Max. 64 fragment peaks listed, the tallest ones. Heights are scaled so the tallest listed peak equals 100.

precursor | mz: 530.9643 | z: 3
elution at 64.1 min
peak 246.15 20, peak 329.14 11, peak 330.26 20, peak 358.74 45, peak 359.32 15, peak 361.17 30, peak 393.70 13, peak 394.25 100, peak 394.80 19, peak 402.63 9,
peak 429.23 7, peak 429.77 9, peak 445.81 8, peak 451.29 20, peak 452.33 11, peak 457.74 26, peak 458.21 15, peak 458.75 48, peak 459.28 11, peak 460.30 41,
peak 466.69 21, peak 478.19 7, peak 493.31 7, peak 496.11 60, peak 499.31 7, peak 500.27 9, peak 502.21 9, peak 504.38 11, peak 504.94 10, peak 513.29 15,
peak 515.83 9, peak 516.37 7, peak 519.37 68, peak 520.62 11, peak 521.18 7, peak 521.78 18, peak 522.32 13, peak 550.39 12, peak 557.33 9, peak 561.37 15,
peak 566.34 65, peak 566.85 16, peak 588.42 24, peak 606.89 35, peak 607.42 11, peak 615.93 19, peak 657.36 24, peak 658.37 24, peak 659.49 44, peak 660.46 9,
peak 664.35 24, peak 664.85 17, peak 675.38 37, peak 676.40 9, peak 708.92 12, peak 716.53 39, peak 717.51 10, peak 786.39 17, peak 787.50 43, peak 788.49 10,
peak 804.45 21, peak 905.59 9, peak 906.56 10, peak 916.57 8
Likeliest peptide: (+304.21)-LGLAGAENTVDAR
Conf.: 0.99
Other contenders: none
Mods: a TMTpro tag on the N-terminus
Bonds covered: 10 of 12
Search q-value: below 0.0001
Protein match: Putative integral membrane ATPase (KY5_3620, A0A291QAQ9)
Taxon: Streptomyces formicae
Precursor neutral mass: 1589.871 Da
Stretches of unproven order: L1-L3
Annotated peaks:
  246.15 y2
  361.17 y3
  394.25 b6(2+)
  429.23 y8-18(2+)
  458.75 b7(2+)
  460.30 y4
  466.69 y9(2+)
  493.31 y10-18(2+)
  502.21 y10(2+)
  515.83 b8(2+)
  561.37 y5
  566.34 b9(2+)
  588.42 b3
  606.89 b10-18(2+)
  615.93 b10(2+)
  659.49 b4
  660.46 b4+i
  675.38 y6
  676.40 y6+i
  708.92 b12(2+)
  716.53 b5
  717.51 b5+i
  787.50 b6
  788.49 b6+i
  804.45 y7
  916.57 b7

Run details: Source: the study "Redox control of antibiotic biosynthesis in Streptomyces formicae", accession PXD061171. Source organism: Streptomyces formicae. The sample: material: whole-cell biomass; medium: SFM agar; time: 5 days growth. enzyme=trypsin. Measured on Orbitrap Eclipse (CID). Fragments were measured at unit resolution, so match them within 0.5 m/z.